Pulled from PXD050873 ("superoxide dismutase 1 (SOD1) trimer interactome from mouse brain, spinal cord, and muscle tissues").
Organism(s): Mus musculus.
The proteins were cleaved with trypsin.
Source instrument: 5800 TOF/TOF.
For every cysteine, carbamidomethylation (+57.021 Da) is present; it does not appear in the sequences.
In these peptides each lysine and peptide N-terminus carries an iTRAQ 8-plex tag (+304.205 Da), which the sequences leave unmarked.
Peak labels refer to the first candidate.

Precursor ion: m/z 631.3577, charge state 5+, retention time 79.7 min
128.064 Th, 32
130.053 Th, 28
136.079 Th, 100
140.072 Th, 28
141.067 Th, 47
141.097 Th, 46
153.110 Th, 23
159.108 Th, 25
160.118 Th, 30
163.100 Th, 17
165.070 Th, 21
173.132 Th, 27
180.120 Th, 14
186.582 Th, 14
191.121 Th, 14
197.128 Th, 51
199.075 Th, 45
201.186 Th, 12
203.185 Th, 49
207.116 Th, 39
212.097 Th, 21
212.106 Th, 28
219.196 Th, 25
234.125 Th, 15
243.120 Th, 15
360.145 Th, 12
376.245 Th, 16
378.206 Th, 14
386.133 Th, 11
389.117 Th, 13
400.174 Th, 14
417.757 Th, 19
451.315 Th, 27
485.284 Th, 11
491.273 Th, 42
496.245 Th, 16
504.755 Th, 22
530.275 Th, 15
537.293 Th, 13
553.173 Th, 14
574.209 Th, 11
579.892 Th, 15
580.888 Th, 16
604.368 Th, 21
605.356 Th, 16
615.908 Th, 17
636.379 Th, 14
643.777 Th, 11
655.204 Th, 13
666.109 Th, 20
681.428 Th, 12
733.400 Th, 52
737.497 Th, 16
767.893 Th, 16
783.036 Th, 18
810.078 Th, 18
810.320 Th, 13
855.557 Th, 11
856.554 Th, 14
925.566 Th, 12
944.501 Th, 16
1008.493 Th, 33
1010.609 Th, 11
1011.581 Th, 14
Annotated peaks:
  451.315 y1 +K
  615.908 y5^2+
  376.245 b1 +A
  491.273 b2 +D
  604.368 b3 +L
  733.400 b4 +E
  1008.493 b6 +M[Oxidation]Q
  944.501 b6-CH4SO
  136.079 immonium Y
Suggested sequence: ADLEM[Oxidation]QIESLTEELAYLKK (confidence 0.90)
Molecular formula: C119[13C]21H234N31[15N]3O44S | Calculated monoisotopic mass: 3151.7454 Da | Precursor error: +2.1 ppm | Share of listed intensity explained: 23% | Backbone bonds with an ion: 7 of 18 | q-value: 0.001 | Protein: Keratin, type I cytoskeletal 10 (KRT10, P13645) | Residues: 267-285 | Organism: Homo sapiens | Neutral mass: 3151.752 Da | Residues the ladder does not order: M5-Q6, I7-L14, A15-K18